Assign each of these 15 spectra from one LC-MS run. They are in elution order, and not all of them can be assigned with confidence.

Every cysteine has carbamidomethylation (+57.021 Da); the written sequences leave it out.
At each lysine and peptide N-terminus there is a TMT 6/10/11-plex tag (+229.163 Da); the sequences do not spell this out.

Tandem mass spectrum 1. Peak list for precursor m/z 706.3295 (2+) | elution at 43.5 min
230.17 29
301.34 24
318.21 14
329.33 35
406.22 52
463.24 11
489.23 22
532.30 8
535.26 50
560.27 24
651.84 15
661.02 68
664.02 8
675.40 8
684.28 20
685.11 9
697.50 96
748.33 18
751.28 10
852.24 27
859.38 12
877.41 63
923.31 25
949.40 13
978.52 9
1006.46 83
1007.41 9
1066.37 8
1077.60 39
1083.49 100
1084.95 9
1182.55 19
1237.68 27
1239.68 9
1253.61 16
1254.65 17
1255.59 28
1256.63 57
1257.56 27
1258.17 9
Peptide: VCATSQ(+0.98)EACR (0.99)
Modified residues: deamidation on Q6
Explained intensity: 67%
Organism: Paratrimastix pyriformis
Marked peaks:
230.17 29 n/a
301.34 24 a(1)
318.21 14 y(2)-NH3
329.33 35 b(1)
406.22 52 y(3)
463.24 11 n/a
489.23 22 b(2)
532.30 8 a(3)
535.26 50 y(4)
560.27 24 b(3)
651.84 15 n/a
661.02 68 n/a
664.02 8 y(5)
675.40 8 n/a
684.28 20 n/a
685.11 9 n/a
697.50 96 parent-H2O^2
748.33 18 b(5)
751.28 10 y(6)
852.24 27 y(7)
859.38 12 b(6)-H2O
877.41 63 b(6)
923.31 25 y(8)
949.40 13 n/a
978.52 9 n/a
1006.46 83 b(7)
1007.41 9 b(7) iso1
1066.37 8 y(9)-NH3
1077.60 39 b(8)
1083.49 100 y(9)
1084.95 9 n/a
1182.55 19 n/a
1237.68 27 b(9)
1239.68 9 n/a
1253.61 16 n/a
1254.65 17 n/a
1255.59 28 n/a
1256.63 57 n/a
1257.56 27 n/a
1258.17 9 n/a

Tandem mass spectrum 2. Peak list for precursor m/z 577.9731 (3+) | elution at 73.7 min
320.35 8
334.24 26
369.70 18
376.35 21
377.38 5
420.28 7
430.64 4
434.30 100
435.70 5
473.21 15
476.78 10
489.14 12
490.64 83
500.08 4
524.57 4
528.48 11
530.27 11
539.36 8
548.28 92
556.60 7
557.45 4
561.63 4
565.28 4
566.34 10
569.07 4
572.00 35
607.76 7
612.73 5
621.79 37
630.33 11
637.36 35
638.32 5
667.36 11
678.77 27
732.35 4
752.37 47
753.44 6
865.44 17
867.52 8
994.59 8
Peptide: GAN(+0.98)GHAEIDFNK (0.95)
Modified residues: deamidation on N3
Explained intensity: 85%
Marked peaks:
320.35 8 n/a
334.24 26 b(5)^2
369.70 18 b(6)^2
376.35 21 y(1)
377.38 5 y(1) iso1
420.28 7 n/a
430.64 4 n/a
434.30 100 b(7)^2
435.70 5 n/a
473.21 15 b(3)
476.78 10 n/a
489.14 12 n/a
490.64 83 b(8)^2
500.08 4 n/a
524.57 4 n/a
528.48 11 n/a
530.27 11 b(4)
539.36 8 b(9)-H2O^2
548.28 92 b(9)^2
556.60 7 n/a
557.45 4 n/a
561.63 4 n/a
565.28 4 n/a
566.34 10 n/a
569.07 4 n/a
572.00 35 parent-H2O^3
607.76 7 n/a
612.73 5 n/a
621.79 37 b(10)^2
630.33 11 y(9)^2
637.36 35 y(3)
638.32 5 y(3) iso1
667.36 11 b(5)
678.77 27 b(11)^2 or y(10)-H2O^2
732.35 4 n/a
752.37 47 y(4)
753.44 6 y(4) iso1
865.44 17 y(5)
867.52 8 b(7)
994.59 8 y(6)

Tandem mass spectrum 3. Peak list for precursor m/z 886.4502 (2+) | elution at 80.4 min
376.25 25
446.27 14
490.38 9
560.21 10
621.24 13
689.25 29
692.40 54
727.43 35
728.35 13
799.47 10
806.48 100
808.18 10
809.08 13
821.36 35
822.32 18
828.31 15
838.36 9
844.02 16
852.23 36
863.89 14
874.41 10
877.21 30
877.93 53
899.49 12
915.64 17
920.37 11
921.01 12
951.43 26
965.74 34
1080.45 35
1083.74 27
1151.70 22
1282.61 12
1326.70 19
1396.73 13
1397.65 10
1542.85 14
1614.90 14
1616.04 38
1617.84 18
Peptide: SENQ(+0.98)YVEAMNK (0.95); else SEN(+0.98)QYVEAMNK (0.05)
The peaks do not settle the modification site.
Modified residues: deamidation on Q4
Explained intensity: 50%
Organism: Paratrimastix pyriformis
Marked peaks (first sequence):
376.25 25 y(1)
446.27 14 b(2)
490.38 9 y(2)
560.21 10 b(3)
621.24 13 y(3)
689.25 29 b(4)
692.40 54 y(4)
727.43 35 n/a
728.35 13 n/a
799.47 10 n/a
806.48 100 n/a
808.18 10 n/a
809.08 13 n/a
821.36 35 y(5)
822.32 18 y(5) iso1
828.31 15 n/a
838.36 9 n/a
844.02 16 n/a
852.23 36 b(5)
863.89 14 n/a
874.41 10 n/a
877.21 30 parent-H2O^2
877.93 53 n/a
899.49 12 n/a
915.64 17 n/a
920.37 11 y(6)
921.01 12 n/a
951.43 26 b(6)
965.74 34 n/a
1080.45 35 b(7)
1083.74 27 y(7)
1151.70 22 b(8)
1282.61 12 b(9)
1326.70 19 y(9)
1396.73 13 b(10)
1397.65 10 b(10) iso1
1542.85 14 n/a
1614.90 14 n/a
1616.04 38 n/a
1617.84 18 n/a

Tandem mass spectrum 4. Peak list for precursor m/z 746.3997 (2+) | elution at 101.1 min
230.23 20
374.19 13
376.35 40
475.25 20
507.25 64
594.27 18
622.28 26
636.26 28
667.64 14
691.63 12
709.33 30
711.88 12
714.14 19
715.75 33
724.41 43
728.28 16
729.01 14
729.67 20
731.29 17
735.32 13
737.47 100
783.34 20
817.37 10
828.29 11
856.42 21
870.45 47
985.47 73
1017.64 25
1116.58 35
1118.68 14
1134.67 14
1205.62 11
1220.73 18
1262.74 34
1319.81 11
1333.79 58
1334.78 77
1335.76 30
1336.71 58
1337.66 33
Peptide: GSTFSFEMK (0.99)
Modified residues: only the fixed ones
Explained intensity: 50%
Organism: Paratrimastix pyriformis
Peptide ends: one end was not made by the enzyme
Marked peaks:
230.23 20 n/a
374.19 13 b(2)
376.35 40 y(1)
475.25 20 b(3)
507.25 64 y(2)
594.27 18 y(8)-H2O^2 or a(4)
622.28 26 b(4)
636.26 28 y(3)
667.64 14 n/a
691.63 12 n/a
709.33 30 b(5)
711.88 12 n/a
714.14 19 n/a
715.75 33 n/a
724.41 43 n/a
728.28 16 n/a
729.01 14 n/a
729.67 20 n/a
731.29 17 n/a
735.32 13 n/a
737.47 100 parent-H2O^2
783.34 20 y(4)
817.37 10 n/a
828.29 11 n/a
856.42 21 b(6)
870.45 47 y(5)
985.47 73 b(7)
1017.64 25 y(6)
1116.58 35 b(8)
1118.68 14 y(7)
1134.67 14 n/a
1205.62 11 y(8)
1220.73 18 n/a
1262.74 34 n/a
1319.81 11 n/a
1333.79 58 n/a
1334.78 77 n/a
1335.76 30 n/a
1336.71 58 n/a
1337.66 33 n/a

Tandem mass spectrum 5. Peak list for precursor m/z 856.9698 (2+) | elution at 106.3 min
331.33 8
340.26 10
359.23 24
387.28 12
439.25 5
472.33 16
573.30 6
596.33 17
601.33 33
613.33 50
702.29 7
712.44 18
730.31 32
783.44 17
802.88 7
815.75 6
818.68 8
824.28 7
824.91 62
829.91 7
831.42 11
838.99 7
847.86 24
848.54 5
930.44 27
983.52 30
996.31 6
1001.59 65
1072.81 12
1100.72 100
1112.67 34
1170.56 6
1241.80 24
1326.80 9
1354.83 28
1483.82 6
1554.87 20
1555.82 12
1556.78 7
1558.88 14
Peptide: ELQ(+0.98)EEAAVPELVR (0.99)
Modified residues: deamidation on Q3
Explained intensity: 74%
Organism: Paratrimastix pyriformis
Marked peaks:
331.33 8 a(1)
340.26 10 n/a
359.23 24 b(1)
387.28 12 y(3)
439.25 5 n/a
472.33 16 b(2)
573.30 6 a(3)
596.33 17 y(5)-NH3
601.33 33 b(3)
613.33 50 y(5)
702.29 7 a(4)
712.44 18 y(6)
730.31 32 b(4)
783.44 17 y(7)
802.88 7 n/a
815.75 6 n/a
818.68 8 n/a
824.28 7 n/a
824.91 62 n/a
829.91 7 n/a
831.42 11 a(5)
838.99 7 n/a
847.86 24 parent-H2O^2
848.54 5 n/a
930.44 27 b(6)
983.52 30 y(9)
996.31 6 n/a
1001.59 65 b(7)
1072.81 12 n/a
1100.72 100 b(8)
1112.67 34 y(10)
1170.56 6 n/a
1241.80 24 y(11)
1326.80 9 b(10)
1354.83 28 y(12)
1483.82 6 n/a
1554.87 20 n/a
1555.82 12 n/a
1556.78 7 n/a
1558.88 14 n/a

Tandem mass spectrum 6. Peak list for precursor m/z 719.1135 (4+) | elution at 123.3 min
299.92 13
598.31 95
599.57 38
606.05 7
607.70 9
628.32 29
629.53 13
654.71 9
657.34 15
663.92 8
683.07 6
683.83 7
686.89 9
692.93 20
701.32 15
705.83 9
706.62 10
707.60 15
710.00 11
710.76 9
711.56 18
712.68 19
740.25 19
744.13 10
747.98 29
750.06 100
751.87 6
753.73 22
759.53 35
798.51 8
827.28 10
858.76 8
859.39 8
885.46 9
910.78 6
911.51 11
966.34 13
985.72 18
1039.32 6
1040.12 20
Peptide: ANVNPAFDVNETLPAPASSIPSAAPR with a calcium ion in place of two protons (+37.947 Da) (unlocalised) (0.40)
Marked peaks:
299.92 13 y(6)^2
598.31 95 y(6)
599.57 38 n/a
606.05 7 n/a
607.70 9 n/a
628.32 29 b(4)
629.53 13 n/a
654.71 9 n/a
657.34 15 n/a
663.92 8 n/a
683.07 6 n/a
683.83 7 n/a
686.89 9 n/a
692.93 20 n/a
701.32 15 n/a
705.83 9 n/a
706.62 10 n/a
707.60 15 n/a
710.00 11 n/a
710.76 9 n/a
711.56 18 y(7)
712.68 19 n/a
740.25 19 n/a
744.13 10 n/a
747.98 29 n/a
750.06 100 n/a
751.87 6 n/a
753.73 22 n/a
759.53 35 n/a
798.51 8 y(8)
827.28 10 b(13)^2
858.76 8 n/a
859.39 8 y(17)^2
885.46 9 y(9)
910.78 6 b(15)^2
911.51 11 n/a
966.34 13 y(19)^2
985.72 18 n/a
1039.32 6 y(20)^2
1040.12 20 n/a

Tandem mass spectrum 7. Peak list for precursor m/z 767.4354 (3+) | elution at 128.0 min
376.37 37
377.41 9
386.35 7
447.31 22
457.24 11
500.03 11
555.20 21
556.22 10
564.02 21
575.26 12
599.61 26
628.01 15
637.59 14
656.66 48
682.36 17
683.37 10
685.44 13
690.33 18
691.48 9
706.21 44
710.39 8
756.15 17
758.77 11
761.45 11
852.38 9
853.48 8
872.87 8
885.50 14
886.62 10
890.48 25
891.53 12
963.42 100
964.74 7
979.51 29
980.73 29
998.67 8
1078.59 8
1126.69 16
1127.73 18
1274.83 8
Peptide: ENVISILQAGGVQ(+0.98)ADQAK (0.95)
Modified residues: deamidation on Q13
Explained intensity: 67%
Organism: Paratrimastix pyriformis
Marked peaks:
376.37 37 y(1)
377.41 9 y(1) iso1
386.35 7 n/a
447.31 22 y(2)
457.24 11 n/a
500.03 11 n/a
555.20 21 n/a
556.22 10 n/a
564.02 21 b(8)^2
575.26 12 y(3)
599.61 26 b(9)^2
628.01 15 b(10)^2
637.59 14 n/a
656.66 48 b(11)^2
682.36 17 n/a
683.37 10 n/a
685.44 13 b(4)
690.33 18 y(4)
691.48 9 y(4) iso1
706.21 44 b(12)^2
710.39 8 n/a
756.15 17 y(13)-H2O^2
758.77 11 n/a
761.45 11 y(5)
852.38 9 n/a
853.48 8 n/a
872.87 8 n/a
885.50 14 b(6)
886.62 10 b(6) iso1
890.48 25 y(6)
891.53 12 y(6) iso1
963.42 100 b(17)^2
964.74 7 n/a
979.51 29 n/a
980.73 29 n/a
998.67 8 b(7)
1078.59 8 n/a
1126.69 16 b(8)
1127.73 18 n/a
1274.83 8 n/a

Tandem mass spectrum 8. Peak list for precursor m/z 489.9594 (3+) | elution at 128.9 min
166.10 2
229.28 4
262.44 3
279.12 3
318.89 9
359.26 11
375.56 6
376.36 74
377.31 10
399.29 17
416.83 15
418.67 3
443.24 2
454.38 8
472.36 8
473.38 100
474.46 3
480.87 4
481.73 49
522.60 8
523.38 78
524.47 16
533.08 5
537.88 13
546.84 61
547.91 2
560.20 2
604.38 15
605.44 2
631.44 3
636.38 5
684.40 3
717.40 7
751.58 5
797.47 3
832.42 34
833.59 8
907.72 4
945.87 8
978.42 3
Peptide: TMAALDLFK (0.99)
Modified residues: only the fixed ones
Explained intensity: 74%
Organism: Paratrimastix pyriformis
Peptide ends: one end was not made by the enzyme
Marked peaks:
166.10 2 n/a
229.28 4 n/a
262.44 3 y(2)^2
279.12 3 n/a
318.89 9 y(3)^2
359.26 11 b(5)^2 or y(1)-NH3
375.56 6 n/a
376.36 74 y(1) or y(4)^2
377.31 10 n/a
399.29 17 n/a
416.83 15 b(6)^2
418.67 3 n/a
443.24 2 n/a
454.38 8 n/a
472.36 8 n/a
473.38 100 b(7)^2
474.46 3 n/a
480.87 4 n/a
481.73 49 n/a
522.60 8 n/a
523.38 78 y(2)
524.47 16 y(2) iso1
533.08 5 n/a
537.88 13 b(8)-H2O^2
546.84 61 b(8)^2
547.91 2 n/a
560.20 2 n/a
604.38 15 b(4)
605.44 2 b(4) iso1
631.44 3 n/a
636.38 5 y(3)
684.40 3 n/a
717.40 7 b(5)
751.58 5 y(4)
797.47 3 n/a
832.42 34 b(6)
833.59 8 b(6) iso1
907.72 4 n/a
945.87 8 n/a
978.42 3 n/a

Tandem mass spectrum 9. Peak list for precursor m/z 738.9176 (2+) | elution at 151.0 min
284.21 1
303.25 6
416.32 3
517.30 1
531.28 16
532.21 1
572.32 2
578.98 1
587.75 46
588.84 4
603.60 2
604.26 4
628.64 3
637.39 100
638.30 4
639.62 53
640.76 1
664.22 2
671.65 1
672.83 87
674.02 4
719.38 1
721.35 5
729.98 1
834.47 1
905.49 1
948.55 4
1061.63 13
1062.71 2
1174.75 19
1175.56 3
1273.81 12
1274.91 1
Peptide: AGTIFDNIIVAN (0.90)
Modified residues: only the fixed ones
Explained intensity: 16%
Organism: Paratrimastix pyriformis
Peptide ends: one end was not made by the enzyme
Marked peaks:
284.21 1 n/a
303.25 6 y(3)
416.32 3 y(4)
517.30 1 n/a
531.28 16 n/a
532.21 1 n/a
572.32 2 n/a
578.98 1 n/a
587.75 46 n/a
588.84 4 n/a
603.60 2 n/a
604.26 4 n/a
628.64 3 n/a
637.39 100 n/a
638.30 4 n/a
639.62 53 n/a
640.76 1 n/a
664.22 2 n/a
671.65 1 n/a
672.83 87 n/a
674.02 4 n/a
719.38 1 n/a
721.35 5 n/a
729.98 1 n/a
834.47 1 b(6)
905.49 1 n/a
948.55 4 b(7)
1061.63 13 b(8)
1062.71 2 b(8) iso1
1174.75 19 b(9)
1175.56 3 b(9) iso1
1273.81 12 b(10)
1274.91 1 b(10) iso1

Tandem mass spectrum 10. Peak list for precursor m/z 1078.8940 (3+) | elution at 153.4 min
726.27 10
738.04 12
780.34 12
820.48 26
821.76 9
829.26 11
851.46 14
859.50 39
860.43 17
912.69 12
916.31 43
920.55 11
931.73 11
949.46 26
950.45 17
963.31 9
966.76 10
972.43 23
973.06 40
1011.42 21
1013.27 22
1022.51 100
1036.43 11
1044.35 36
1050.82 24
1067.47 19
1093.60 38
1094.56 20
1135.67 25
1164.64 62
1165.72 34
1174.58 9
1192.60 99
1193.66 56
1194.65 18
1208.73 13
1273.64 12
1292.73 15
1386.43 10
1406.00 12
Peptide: CPGTALTYAPSQQLLLVGWEN(+0.98)GTTSALR (0.75)
Marked peaks:
726.27 10 n/a
738.04 12 n/a
780.34 12 n/a
820.48 26 y(8)
821.76 9 n/a
829.26 11 n/a
851.46 14 n/a
859.50 39 b(14)^2
860.43 17 n/a
912.69 12 n/a
916.31 43 b(15)^2
920.55 11 n/a
931.73 11 n/a
949.46 26 y(9)
950.45 17 y(9) iso1
963.31 9 n/a
966.76 10 n/a
972.43 23 b(16)^2
973.06 40 n/a
1011.42 21 n/a
1013.27 22 b(17)-H2O^2
1022.51 100 b(17)^2
1036.43 11 y(19)^2
1044.35 36 n/a
1050.82 24 b(18)^2
1067.47 19 n/a
1093.60 38 b(8)
1094.56 20 b(8) iso1
1135.67 25 y(10)
1164.64 62 b(9)
1165.72 34 b(9) iso1
1174.58 9 y(11)-H2O
1192.60 99 y(11)
1193.66 56 y(11) iso1
1194.65 18 n/a
1208.73 13 n/a
1273.64 12 y(12)-H2O
1292.73 15 n/a
1386.43 10 b(24)-H2O^2
1406.00 12 n/a

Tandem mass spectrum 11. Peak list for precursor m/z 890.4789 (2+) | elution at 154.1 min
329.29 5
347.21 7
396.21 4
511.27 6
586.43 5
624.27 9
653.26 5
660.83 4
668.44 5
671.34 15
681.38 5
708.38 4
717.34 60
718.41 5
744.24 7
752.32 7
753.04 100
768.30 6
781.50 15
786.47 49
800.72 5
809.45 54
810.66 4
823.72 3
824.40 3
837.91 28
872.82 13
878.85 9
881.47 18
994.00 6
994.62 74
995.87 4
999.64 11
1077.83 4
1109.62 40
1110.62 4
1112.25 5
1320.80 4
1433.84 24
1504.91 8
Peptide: FYQINVDPNIALGS (0.99)
Modified residues: only the fixed ones
Explained intensity: 43%
Organism: Paratrimastix pyriformis
Peptide ends: one end was not made by the enzyme
Marked peaks:
329.29 5 y(4)-H2O
347.21 7 y(4)
396.21 4 n/a
511.27 6 n/a
586.43 5 n/a
624.27 9 n/a
653.26 5 n/a
660.83 4 n/a
668.44 5 b(3)
671.34 15 y(7)
681.38 5 n/a
708.38 4 n/a
717.34 60 n/a
718.41 5 n/a
744.24 7 n/a
752.32 7 n/a
753.04 100 n/a
768.30 6 n/a
781.50 15 b(4)
786.47 49 y(8)
800.72 5 n/a
809.45 54 n/a
810.66 4 n/a
823.72 3 n/a
824.40 3 n/a
837.91 28 n/a
872.82 13 n/a
878.85 9 n/a
881.47 18 parent-H2O^2
994.00 6 n/a
994.62 74 b(6)
995.87 4 n/a
999.64 11 y(10)
1077.83 4 n/a
1109.62 40 b(7)
1110.62 4 b(7) iso1
1112.25 5 n/a
1320.80 4 b(9)
1433.84 24 b(10)
1504.91 8 b(11)

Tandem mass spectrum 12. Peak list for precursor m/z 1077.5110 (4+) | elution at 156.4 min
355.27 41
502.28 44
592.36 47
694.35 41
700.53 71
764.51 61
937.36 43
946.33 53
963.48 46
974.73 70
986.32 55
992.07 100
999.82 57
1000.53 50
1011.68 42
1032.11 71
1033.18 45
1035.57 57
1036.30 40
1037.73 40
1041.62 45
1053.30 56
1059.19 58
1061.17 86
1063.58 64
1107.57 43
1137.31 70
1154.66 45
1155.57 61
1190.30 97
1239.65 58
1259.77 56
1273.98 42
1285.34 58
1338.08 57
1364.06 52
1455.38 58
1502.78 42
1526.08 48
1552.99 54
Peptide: MFADIEVAGSSSQSCQAPEM(+15.99)QQEWLTWAQATTDK with an M+1 precursor (0.85)
Modified residues: oxidation on M20
Explained intensity: 22%
Organism: Paratrimastix pyriformis
Marked peaks:
355.27 41 n/a
502.28 44 n/a
592.36 47 y(3)
694.35 41 b(4)
700.53 71 n/a
764.51 61 y(5)
937.36 43 n/a
946.33 53 n/a
963.48 46 y(7)
974.73 70 n/a
986.32 55 n/a
992.07 100 n/a
999.82 57 n/a
1000.53 50 n/a
1011.68 42 n/a
1032.11 71 n/a
1033.18 45 n/a
1035.57 57 b(7)
1036.30 40 n/a
1037.73 40 n/a
1041.62 45 n/a
1053.30 56 n/a
1059.19 58 n/a
1061.17 86 n/a
1063.58 64 n/a
1107.57 43 n/a
1137.31 70 n/a
1154.66 45 y(17)^2
1155.57 61 n/a
1190.30 97 y(18)^2
1239.65 58 n/a
1259.77 56 n/a
1273.98 42 n/a
1285.34 58 n/a
1338.08 57 n/a
1364.06 52 y(10)
1455.38 58 n/a
1502.78 42 n/a
1526.08 48 n/a
1552.99 54 b(13)

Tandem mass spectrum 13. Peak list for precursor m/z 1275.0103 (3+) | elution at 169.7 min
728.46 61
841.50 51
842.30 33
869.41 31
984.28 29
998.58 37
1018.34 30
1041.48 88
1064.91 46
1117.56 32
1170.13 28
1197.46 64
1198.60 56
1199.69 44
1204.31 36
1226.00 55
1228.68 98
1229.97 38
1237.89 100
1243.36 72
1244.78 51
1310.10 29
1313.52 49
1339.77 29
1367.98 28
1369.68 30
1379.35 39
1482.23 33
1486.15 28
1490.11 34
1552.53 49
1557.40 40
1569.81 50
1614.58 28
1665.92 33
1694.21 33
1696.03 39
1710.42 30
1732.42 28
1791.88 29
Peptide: TSPAAALPTSQIPSLDWYPGSLAACPAALSPLVNR with an M+1 precursor (0.60)
Marked peaks:
728.46 61 b(6)
841.50 51 b(7)
842.30 33 n/a
869.41 31 y(8)
984.28 29 n/a
998.58 37 n/a
1018.34 30 n/a
1041.48 88 n/a
1064.91 46 b(18)^2
1117.56 32 n/a
1170.13 28 n/a
1197.46 64 y(11)
1198.60 56 y(11) iso1
1199.69 44 n/a
1204.31 36 n/a
1226.00 55 n/a
1228.68 98 n/a
1229.97 38 n/a
1237.89 100 n/a
1243.36 72 n/a
1244.78 51 n/a
1310.10 29 n/a
1313.52 49 b(24)^2
1339.77 29 y(13)
1367.98 28 b(12)
1369.68 30 n/a
1379.35 39 n/a
1482.23 33 n/a
1486.15 28 n/a
1490.11 34 n/a
1552.53 49 n/a
1557.40 40 n/a
1569.81 50 b(29)^2
1614.58 28 n/a
1665.92 33 n/a
1694.21 33 n/a
1696.03 39 n/a
1710.42 30 n/a
1732.42 28 n/a
1791.88 29 n/a

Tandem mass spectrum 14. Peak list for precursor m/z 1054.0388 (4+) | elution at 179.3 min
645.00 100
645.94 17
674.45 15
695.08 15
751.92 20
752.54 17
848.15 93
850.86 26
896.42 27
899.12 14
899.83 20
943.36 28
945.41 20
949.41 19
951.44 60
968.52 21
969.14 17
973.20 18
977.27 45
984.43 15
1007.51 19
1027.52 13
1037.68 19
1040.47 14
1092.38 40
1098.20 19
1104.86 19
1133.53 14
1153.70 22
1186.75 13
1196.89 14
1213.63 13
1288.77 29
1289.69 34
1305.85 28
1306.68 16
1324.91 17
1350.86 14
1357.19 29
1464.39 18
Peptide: not identified

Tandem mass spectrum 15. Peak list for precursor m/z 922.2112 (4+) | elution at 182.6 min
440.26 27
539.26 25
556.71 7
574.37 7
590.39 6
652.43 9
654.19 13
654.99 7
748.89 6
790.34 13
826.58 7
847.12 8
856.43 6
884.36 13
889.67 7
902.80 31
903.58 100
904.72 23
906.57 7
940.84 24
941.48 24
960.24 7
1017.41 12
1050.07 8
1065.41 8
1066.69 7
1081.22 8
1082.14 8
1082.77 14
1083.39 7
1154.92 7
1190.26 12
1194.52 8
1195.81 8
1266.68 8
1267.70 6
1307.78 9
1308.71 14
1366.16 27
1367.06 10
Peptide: DSGTAEGAFELSEEDLPDPVAAESMALALVPAPR with an M+1 precursor (0.90)
Modified residues: only the fixed ones
Explained intensity: 32%
Organism: Paratrimastix pyriformis
Marked peaks:
440.26 27 y(4)
539.26 25 y(5)
556.71 7 n/a
574.37 7 n/a
590.39 6 b(4)
652.43 9 y(6)
654.19 13 n/a
654.99 7 n/a
748.89 6 y(15)^2
790.34 13 b(6)
826.58 7 n/a
847.12 8 n/a
856.43 6 n/a
884.36 13 b(15)^2
889.67 7 n/a
902.80 31 y(18)^2
903.58 100 n/a
904.72 23 n/a
906.57 7 n/a
940.84 24 n/a
941.48 24 n/a
960.24 7 n/a
1017.41 12 y(20)^2
1050.07 8 n/a
1065.41 8 b(9)
1066.69 7 n/a
1081.22 8 n/a
1082.14 8 n/a
1082.77 14 n/a
1083.39 7 n/a
1154.92 7 n/a
1190.26 12 n/a
1194.52 8 b(10)
1195.81 8 n/a
1266.68 8 n/a
1267.70 6 n/a
1307.78 9 b(11) or y(13)-H2O
1308.71 14 y(13)-NH3
1366.16 27 n/a
1367.06 10 n/a

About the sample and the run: This one is from Paratrimastix pyriformis. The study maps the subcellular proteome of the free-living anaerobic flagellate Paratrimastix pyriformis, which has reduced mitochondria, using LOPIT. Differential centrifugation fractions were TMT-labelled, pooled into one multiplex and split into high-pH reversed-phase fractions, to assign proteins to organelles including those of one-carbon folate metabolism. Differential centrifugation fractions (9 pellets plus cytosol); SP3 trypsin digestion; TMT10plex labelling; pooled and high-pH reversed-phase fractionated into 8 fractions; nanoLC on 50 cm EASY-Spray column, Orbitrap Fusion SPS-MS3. Sample details: material: cells; tmt channels: differential centrifugation subcellular fractions (LOPIT). The proteins were cleaved with trypsin. The mass spectrometer used was Orbitrap Fusion, with CID as the fragmentation method. Expect fragment mass errors of up to 0.5 m/z.